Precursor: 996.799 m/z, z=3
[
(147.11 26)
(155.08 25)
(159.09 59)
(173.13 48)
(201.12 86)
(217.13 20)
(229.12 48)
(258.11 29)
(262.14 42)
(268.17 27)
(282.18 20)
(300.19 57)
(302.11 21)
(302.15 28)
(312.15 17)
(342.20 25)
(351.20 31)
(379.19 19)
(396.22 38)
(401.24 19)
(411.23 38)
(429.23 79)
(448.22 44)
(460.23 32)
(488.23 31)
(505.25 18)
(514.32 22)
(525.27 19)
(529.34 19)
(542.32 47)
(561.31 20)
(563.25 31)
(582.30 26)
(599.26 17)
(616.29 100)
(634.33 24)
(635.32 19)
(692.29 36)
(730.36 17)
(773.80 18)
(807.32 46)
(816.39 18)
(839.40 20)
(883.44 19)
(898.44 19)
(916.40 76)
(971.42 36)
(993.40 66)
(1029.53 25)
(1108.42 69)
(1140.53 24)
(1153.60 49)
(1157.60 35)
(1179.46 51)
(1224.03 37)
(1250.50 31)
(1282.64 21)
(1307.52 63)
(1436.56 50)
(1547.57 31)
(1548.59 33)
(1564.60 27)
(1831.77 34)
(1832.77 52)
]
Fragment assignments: 147.11 = y1+ | 155.08 = int PG | 159.09 = imm W | 173.13 = a2+ | 201.12 = b2+ | 229.12 = int VE | 258.11 = int QE | 262.14 = y2+ | 268.17 = int PGI | 282.18 = b3-H2O+ | 300.19 = b3+ | 302.11 = int DW | 302.15 = int PFG | 342.20 = int LVE | 396.22 = int QPGI | 401.24 = a4+ | 411.23 = b4-H2O+ | 429.23 = b4+ | 448.22 = y3+ | 488.23 = int PFGW | 514.32 = a5+ | 525.27 = int PGIQE | 542.32 = b5+ | 563.25 = y4+ | 616.29 = int PFGWQ | 692.29 = y5+ | 773.80 = y13-H2O++ | 807.32 = y6+ | 916.40 = y16++ | 971.42 = y17-H2O++ | 993.40 = y7+ | 1029.53 = b9+ | 1108.42 = y8+ | 1157.60 = b10+ | 1179.46 = y9+ | 1224.03 = y21++ | 1250.50 = y10+ | 1307.52 = y11+ | 1436.56 = y12+ | 1564.60 = y13+ | 1831.77 = y16+ | 1832.77 = y16+ 13C
Peptide: SLVELPFGWQPGIQEGAADWDEDWDK, probability 99%
PTMs: none
Chemical formula: C137H190N32O44
Matched intensity: 77%
Cleavages seen: 19 of 25
Neutral mass: 2987.375 Da
Residues the ladder does not order: S1-L2, P6-W9, P11-I13

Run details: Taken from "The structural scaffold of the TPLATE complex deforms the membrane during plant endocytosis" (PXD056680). Sample source (organism): Arabidopsis thaliana. The study determines the structure and flexibility of the plant TPLATE endocytic complex by integrative structural approaches including crosslinking mass spectrometry. The protease used was trypsin.